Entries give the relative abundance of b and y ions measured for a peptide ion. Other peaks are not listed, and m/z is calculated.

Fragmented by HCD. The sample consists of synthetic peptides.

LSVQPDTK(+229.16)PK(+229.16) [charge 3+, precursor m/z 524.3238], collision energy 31
201.123 4 b2
237.168 1 y2^2+
300.192 1 b3
376.276 2 y1
415.797 2 y3^2+
428.250 3 b4
466.321 12 y4^2+
473.328 11 y2
523.834 4 y5^2+
572.361 100 y6^2+
636.390 9 y7^2+
685.924 4 y8^2+
729.440 4 y9^2+

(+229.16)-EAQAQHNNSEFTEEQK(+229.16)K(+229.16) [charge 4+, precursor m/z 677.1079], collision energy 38
359.213 13 b1
376.276 19 y1
430.250 17 b2
431.300 8 y3^2+
447.735 27 b6^2+
495.821 18 y4^2+
504.757 43 b7^2+
558.308 48 b3
560.342 13 y5^2+
561.778 23 b8^2+
605.294 7 b9^2+
610.866 22 y6^2+
629.346 57 b4
650.342 19 y12^3+
669.815 6 b10^2+
684.400 43 y7^2+
733.534 5 y2
748.922 31 y8^2+
757.404 100 b5
792.438 45 y9^2+
849.459 52 y10^2+
906.481 46 y11^2+
975.010 14 y12^2+

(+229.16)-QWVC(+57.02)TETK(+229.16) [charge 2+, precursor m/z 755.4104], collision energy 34
358.229 100 b1
376.276 28 y1
477.323 37 y2
544.308 53 b2
606.366 15 y3
643.377 39 b3
707.414 21 y4
803.407 10 b4
867.444 42 y5
904.455 5 b5
966.513 23 y6
1033.497 11 b6
1134.545 5 b7
1152.592 28 y7

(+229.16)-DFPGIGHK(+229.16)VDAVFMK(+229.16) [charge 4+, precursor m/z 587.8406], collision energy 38
345.197 33 b1
376.276 64 y1
437.592 35 b8^3+
470.615 11 b9^3+
477.256 15 b7^2+
492.266 37 b2
507.316 59 y2
508.957 100 b10^3+
532.636 24 b11^3+
565.659 3 b12^3+
589.318 4 b3
646.340 66 b4
654.385 49 y3
655.885 4 b8^2+
698.425 11 y8^2+
753.453 8 y4
759.424 15 b5
762.932 13 b10^2+
766.955 4 y9^2+
795.466 7 y10^2+
798.451 7 b11^2+
816.445 31 b6
824.490 9 y5
847.985 2 b12^2+
939.517 7 y6
1038.586 3 y7

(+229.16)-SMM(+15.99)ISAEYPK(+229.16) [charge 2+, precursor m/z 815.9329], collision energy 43
317.202 53 b1
376.276 29 y1
448.243 38 b2
473.328 100 y2
595.278 8 b3
636.392 18 y3
765.434 6 y4
795.394 2 b5
836.472 5 y5
866.431 2 b6
923.504 7 y6
995.474 2 b7

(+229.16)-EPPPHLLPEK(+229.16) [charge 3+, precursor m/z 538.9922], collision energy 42
301.689 5 y3^2+
359.213 35 b1
376.276 27 y1
394.219 34 b5^2+
450.761 2 b6^2+
456.266 100 b2
505.318 9 y2
553.318 5 b3
602.371 42 y3
650.371 2 b4
715.455 8 y4
787.430 2 b5
828.539 1 y5

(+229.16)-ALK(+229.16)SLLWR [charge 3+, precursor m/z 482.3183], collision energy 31
175.119 43 y1
301.207 5 b1
361.198 3 y2
386.278 5 b3^2+
414.291 3 b2
429.794 10 b4^2+
474.282 3 y3
486.336 50 b5^2+
516.332 5 y6^2+
542.878 100 b6^2+
572.874 12 y7^2+
587.366 2 y4
635.918 35 b7^2+
674.398 4 y5
1084.749 1 b6

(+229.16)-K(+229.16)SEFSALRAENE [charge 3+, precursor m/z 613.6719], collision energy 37
148.060 15 y1
262.103 17 y2
294.218 26 b1^2+
337.734 8 b2^2+
402.255 79 b3^2+
475.789 23 b4^2+
519.305 59 b5^2+
554.824 100 b6^2+
587.428 7 b1
611.366 51 b7^2+
618.284 9 y5
731.368 9 y6
802.405 10 y7
889.437 31 y8
1036.506 31 y9
1252.580 15 y11

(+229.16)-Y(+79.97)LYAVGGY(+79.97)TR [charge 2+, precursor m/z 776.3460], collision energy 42
175.119 100 y1
276.167 21 y2
473.200 96 b1
576.218 10 y4
586.284 44 b2
633.239 41 y5
732.308 18 y6
749.347 56 b3
803.345 17 y7
820.384 44 b4
966.408 14 y8
976.474 7 b6
1079.492 9 y9

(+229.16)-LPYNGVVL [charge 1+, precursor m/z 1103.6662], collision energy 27
343.254 89 b1
440.307 7 b2
501.303 2 y5
603.370 19 b3
717.413 30 b4
761.419 100 y7
774.435 23 b5
873.503 89 b6
972.572 70 b7

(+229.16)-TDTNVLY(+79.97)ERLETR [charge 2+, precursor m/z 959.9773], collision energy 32
175.119 23 y1
276.167 56 y2
331.218 17 b1
405.209 8 y3
446.245 100 b2
518.293 17 y4
547.292 12 b3
661.335 25 b4
674.394 17 y5
701.334 3 b9^2+
737.359 31 y11^2+
760.404 28 b5
794.872 5 y12^2+
803.437 8 y6
822.398 10 b11^2+
872.921 15 b12^2+
873.488 21 b6
1046.467 12 y7
1116.518 5 b7
1159.551 17 y8
1245.560 11 b8
1258.619 7 y9
1372.662 8 y10
1401.661 5 b9
1473.710 28 y11
1588.737 5 y12
1643.788 8 b11

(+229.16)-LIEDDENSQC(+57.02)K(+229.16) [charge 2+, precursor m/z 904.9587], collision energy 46
343.254 100 b1
376.276 20 y1
456.338 27 b2
536.306 19 y2
585.381 13 b3
664.365 5 y3
700.408 19 b4
751.397 5 y4
815.435 25 b5
865.440 2 y5
944.477 6 b6
994.482 1 y6
1058.520 3 b7

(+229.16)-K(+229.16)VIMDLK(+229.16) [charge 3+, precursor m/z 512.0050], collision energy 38
294.218 38 b1^2+
343.752 57 b2^2+
376.276 26 y1
400.294 52 b3^2+
465.814 13 b4^2+
489.360 67 y2
523.328 100 b5^2+
579.870 9 b6^2+
587.428 8 b1
604.387 20 y3
686.497 6 b2
735.427 29 y4
799.581 3 b3
848.511 14 y5
930.621 1 b4
947.580 8 y6
1045.648 9 b5
1158.732 2 b6

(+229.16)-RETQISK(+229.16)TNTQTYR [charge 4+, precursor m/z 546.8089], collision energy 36
175.119 86 y1
193.639 14 b1^2+
258.161 20 b2^2+
308.684 12 b3^2+
334.672 2 y5^2+
338.182 10 y2
372.714 27 b4^2+
429.256 14 b5^2+
434.603 10 b7^3+
439.230 22 y3
468.285 12 b8^3+
472.772 8 b6^2+
506.300 45 b9^3+
539.982 51 b10^3+
567.289 27 y4
582.669 80 b11^3+
616.362 80 b3
620.846 24 y8^2+
664.362 100 y9^2+
668.336 29 y5
670.706 57 b13^3+
720.904 39 y10^2+
744.420 4 b4
758.946 4 b9^2+
782.379 14 y6
784.933 16 y11^2+
809.470 4 b10^2+
835.457 18 y12^2+
873.499 4 b11^2+
883.427 12 y7